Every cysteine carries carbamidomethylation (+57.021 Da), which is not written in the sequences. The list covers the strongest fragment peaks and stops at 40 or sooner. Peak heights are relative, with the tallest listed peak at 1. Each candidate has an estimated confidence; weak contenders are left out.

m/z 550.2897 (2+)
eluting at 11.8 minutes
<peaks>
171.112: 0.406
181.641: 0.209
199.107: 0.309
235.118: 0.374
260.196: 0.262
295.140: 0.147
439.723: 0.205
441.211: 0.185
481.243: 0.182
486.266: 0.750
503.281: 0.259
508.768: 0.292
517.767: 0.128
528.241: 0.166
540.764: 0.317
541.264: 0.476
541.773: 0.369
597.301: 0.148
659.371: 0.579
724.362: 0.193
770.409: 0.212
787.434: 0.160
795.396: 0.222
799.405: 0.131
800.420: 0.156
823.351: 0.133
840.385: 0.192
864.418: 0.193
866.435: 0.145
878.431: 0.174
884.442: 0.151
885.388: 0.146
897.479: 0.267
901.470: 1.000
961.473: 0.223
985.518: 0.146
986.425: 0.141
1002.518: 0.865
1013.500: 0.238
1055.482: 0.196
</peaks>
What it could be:
  PTNQGVNELK	secure, 99%
Modified residues: none
Formula: C46H78N14O17
Theoretical neutral mass: 1098.5669 Da
Precursor error: -1.9 ppm
Backbone bonds with an ion: 6 of 9
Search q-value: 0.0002
Observed mass: 1098.565 Da
Peak identities: 171.112 -> a_2, 199.107 -> b_2, 260.196 -> y_2, 295.140 -> b_3-H2O, 441.211 -> b_4, 503.281 -> y_4, 541.773 -> precursor-NH3++, 597.301 -> b_6, 659.371 -> y_6, 770.409 -> y_7-NH3, 787.434 -> y_7, 823.351 -> b_8-NH3, 840.385 -> b_8, 884.442 -> y_8-NH3, 901.470 -> y_8, 1002.518 -> y_9

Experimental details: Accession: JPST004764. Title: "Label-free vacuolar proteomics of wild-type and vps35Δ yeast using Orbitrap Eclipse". Species: Saccharomyces cerevisiae. Conditions of this sample: strain: BY4741; material: isolated vacuoles; genotype: wild type; time: stationary phase. Digestion enzyme: trypsin. Measured on Orbitrap Eclipse (HCD).